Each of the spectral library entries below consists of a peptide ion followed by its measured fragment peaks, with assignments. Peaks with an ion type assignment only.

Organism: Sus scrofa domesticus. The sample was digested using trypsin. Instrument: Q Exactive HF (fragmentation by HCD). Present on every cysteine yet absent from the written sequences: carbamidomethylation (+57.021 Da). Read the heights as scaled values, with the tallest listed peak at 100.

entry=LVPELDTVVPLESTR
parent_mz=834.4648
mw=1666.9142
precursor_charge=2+
        Mass            I          ion
     175.119         50.1          y1+
     185.165         40.9          a2+
     455.214         36.6 internal PELD
     702.374        100.0          y6+
     801.441         68.6          y7+
     900.505         34.4          y8+
    1001.559         50.7          y9+
    1116.572         69.3         y10+
    1229.684         44.5         y11+
Estimated probability: 99%